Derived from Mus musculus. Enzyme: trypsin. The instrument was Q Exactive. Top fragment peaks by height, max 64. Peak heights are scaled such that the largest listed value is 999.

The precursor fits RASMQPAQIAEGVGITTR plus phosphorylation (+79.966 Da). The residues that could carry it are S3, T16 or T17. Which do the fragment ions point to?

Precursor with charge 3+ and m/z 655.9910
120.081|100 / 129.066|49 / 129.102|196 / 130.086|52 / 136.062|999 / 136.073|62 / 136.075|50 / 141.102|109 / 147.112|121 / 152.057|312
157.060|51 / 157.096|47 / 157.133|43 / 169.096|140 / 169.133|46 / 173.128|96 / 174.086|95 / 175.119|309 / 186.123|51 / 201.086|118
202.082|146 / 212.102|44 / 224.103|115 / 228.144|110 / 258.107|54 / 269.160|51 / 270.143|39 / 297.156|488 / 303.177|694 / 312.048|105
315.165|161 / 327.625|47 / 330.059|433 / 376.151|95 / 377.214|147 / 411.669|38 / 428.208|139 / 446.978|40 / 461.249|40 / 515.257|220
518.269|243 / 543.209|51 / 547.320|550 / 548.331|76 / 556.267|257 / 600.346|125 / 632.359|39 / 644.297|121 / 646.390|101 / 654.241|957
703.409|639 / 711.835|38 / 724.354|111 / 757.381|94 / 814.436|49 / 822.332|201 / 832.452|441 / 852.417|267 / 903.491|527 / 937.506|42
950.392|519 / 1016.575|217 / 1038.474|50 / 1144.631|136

When tested against y5 at 547.320, b5 at 654.241 and y7 at 703.409, the placement at S3 holds and the placement at T16 does not. On the basis of y5 at 547.320, b5 at 654.241 and y7 at 703.409, the site that fits is S3, not T17. S3 is the site: RAS[Phospho]MQPAQIAEGVGITTR.

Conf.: 99%
Peaks accounted for: 129.102 = internal GV-28 | 141.102 = internal PA-28 | 157.096 = internal GV | 169.096 = internal PA | 175.119 = y1 | 201.086 = internal AE | 228.144 = b2 | 258.107 = internal AEG | 297.156 = internal QPA | 327.625 = b5^2 | 376.151 = b6^2 | 377.214 = y3 | 411.669 = b7^2 | 428.208 = b4-98 | 547.320 = y5 | 556.267 = b5-98 | 646.390 = y6 | 654.241 = b5 | 703.409 = y7 | 724.354 = b7-98 | 814.436 = y8-18 | 822.332 = b7 | 832.452 = y8 | 852.417 = b8-98 | 903.491 = y9 | 950.392 = b8 | 1016.575 = y10 | 1144.631 = y11